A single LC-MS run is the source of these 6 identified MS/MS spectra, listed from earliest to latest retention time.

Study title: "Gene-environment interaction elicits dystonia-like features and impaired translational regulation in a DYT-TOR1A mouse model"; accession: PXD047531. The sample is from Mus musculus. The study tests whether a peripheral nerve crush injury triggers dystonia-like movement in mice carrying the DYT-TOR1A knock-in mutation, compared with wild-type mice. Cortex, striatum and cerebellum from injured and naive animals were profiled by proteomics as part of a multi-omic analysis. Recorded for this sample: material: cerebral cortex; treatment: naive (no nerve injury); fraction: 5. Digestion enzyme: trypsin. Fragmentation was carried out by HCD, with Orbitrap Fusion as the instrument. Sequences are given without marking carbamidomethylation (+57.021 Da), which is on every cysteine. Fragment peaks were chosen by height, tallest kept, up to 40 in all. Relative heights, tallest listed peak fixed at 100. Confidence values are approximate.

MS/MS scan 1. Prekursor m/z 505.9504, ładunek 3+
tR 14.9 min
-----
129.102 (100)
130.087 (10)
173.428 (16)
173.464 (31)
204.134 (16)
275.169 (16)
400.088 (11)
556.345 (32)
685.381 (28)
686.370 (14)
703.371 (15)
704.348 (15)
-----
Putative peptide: KEESTKKEPLAAGK
Conf.: fairly high, 90%
Modifications: none | Calculated mass: 1514.8304 Da | Bond coverage: 5 of 13 | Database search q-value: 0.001
Assignments: 129.102 -> y1-H2O; 130.087 -> y1-NH3; 204.134 -> y2; 275.169 -> y3; 556.345 -> y6; 685.381 -> y7; 703.371 -> b6

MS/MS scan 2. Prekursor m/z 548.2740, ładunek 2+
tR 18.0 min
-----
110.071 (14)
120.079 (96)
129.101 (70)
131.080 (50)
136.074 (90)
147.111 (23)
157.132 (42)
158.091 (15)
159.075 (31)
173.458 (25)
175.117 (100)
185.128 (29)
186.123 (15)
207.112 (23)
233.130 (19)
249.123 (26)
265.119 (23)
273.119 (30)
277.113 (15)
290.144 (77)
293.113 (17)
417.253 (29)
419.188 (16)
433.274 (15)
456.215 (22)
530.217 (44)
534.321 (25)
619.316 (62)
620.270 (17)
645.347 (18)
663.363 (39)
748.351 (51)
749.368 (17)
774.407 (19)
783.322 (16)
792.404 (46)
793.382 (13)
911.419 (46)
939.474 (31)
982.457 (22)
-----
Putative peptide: LAYESDNRK
Conf.: high, 99%
Modifications: none | Calculated mass: 1094.5356 Da | Bond coverage: 6 of 8 | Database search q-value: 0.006
Assignments: 129.101 -> y1-H2O; 136.074 -> imm Y; 147.111 -> y1; 157.132 -> a2; 185.128 -> b2; 417.253 -> y3; 456.215 -> y7(2+); 619.316 -> y5; 748.351 -> y6; 911.419 -> y7; 982.457 -> y8

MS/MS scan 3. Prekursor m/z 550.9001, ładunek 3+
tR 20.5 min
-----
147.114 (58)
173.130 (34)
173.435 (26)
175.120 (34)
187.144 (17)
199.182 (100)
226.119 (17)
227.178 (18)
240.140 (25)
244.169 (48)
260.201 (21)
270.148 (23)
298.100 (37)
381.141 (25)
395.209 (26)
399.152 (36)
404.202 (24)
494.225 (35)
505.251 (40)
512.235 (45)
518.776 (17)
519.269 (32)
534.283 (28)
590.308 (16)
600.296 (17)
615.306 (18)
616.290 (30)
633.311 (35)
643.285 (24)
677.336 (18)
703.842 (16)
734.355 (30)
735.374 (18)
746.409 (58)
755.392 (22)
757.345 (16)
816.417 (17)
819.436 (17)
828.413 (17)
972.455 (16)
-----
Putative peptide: CHTIMNCTQTCPK
Conf.: high, 99%
Modifications: only the fixed ones | Calculated mass: 1649.6782 Da | Bond coverage: 9 of 12 | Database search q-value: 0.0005
Assignments: 147.114 -> y1; 244.169 -> y2; 298.100 -> b2; 381.141 -> b3-H2O; 399.152 -> b3; 404.202 -> y3; 494.225 -> b4-H2O; 505.251 -> y4; 512.235 -> b4; 615.306 -> y5-H2O; 616.290 -> y5-NH3; 633.311 -> y5; 734.355 -> y6

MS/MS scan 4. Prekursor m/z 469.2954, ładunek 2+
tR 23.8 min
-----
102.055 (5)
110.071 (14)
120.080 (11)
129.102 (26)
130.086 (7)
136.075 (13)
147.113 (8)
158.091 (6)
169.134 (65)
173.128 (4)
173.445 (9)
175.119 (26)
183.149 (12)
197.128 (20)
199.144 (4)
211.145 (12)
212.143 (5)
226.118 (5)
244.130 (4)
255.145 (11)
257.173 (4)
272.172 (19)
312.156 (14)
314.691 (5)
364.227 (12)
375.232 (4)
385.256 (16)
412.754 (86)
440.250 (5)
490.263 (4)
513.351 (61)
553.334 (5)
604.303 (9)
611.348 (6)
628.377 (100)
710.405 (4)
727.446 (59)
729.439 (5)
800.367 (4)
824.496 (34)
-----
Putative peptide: IPVDKLPR
Conf.: high, 99%
Modifications: none | Calculated mass: 936.5757 Da | Bond coverage: 7 of 7 | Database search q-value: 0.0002
Assignments: 158.091 -> y1-NH3; 169.134 -> int. PV-CO; 175.119 -> y1; 183.149 -> a2; 197.128 -> int. PV; 211.145 -> b2; 244.130 -> int. DK; 255.145 -> y2-NH3; 272.172 -> y2; 312.156 -> int. PVD; 314.691 -> y5(2+); 364.227 -> y6(2+); 385.256 -> y3; 412.754 -> y7(2+); 440.250 -> int. PVDK; 513.351 -> y4; 553.334 -> b5; 611.348 -> y5-NH3; 628.377 -> y5; 727.446 -> y6; 824.496 -> y7

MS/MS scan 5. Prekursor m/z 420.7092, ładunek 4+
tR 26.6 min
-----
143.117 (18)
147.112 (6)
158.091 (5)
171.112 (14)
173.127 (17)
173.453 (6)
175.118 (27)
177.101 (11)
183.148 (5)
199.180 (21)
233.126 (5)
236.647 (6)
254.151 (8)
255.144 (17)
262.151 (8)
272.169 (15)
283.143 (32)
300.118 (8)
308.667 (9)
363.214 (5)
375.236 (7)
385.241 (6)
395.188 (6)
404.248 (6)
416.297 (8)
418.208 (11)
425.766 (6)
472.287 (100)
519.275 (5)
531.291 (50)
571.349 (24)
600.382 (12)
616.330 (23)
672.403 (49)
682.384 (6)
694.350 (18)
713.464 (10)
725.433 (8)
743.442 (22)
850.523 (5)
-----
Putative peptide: GGFCNFM(+15.99)HLKPISR
Conf.: high, 99%
Modifications: oxidation on M7 | Calculated mass: 1678.8072 Da | Bond coverage: 7 of 13 | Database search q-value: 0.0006
Assignments: 158.091 -> y1-NH3; 175.118 -> y1; 236.647 -> y4(2+); 262.151 -> y2; 375.236 -> y3; 425.766 -> y7(2+); 472.287 -> y4; 600.382 -> y5; 713.464 -> y6; 850.523 -> y7

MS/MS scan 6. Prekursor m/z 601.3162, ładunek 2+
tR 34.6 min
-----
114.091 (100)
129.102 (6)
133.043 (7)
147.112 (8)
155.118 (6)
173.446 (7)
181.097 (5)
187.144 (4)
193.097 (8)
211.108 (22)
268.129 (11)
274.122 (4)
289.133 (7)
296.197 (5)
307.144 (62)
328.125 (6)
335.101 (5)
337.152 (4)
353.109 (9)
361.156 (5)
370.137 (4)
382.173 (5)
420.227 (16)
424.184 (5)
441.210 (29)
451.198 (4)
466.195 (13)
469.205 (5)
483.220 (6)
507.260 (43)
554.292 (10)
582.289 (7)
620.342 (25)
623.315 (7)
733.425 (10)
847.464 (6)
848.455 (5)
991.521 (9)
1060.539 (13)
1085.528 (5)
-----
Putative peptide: (-17.03)-QVKENLLSCK
Conf.: fairly high, 95%
Modifications: cyclisation to pyroglutamate on the N-terminus | Calculated mass: 1200.6173 Da | Bond coverage: 5 of 9 | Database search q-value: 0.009
Assignments: 129.102 -> y1-H2O; 133.043 -> imm C(cam); 147.112 -> y1; 193.097 -> b2-H2O; 211.108 -> b2; 289.133 -> y2-H2O; 307.144 -> y2; 361.156 -> int. LSC; 507.260 -> y4; 554.292 -> a5; 582.289 -> b5; 620.342 -> y5; 991.521 -> y8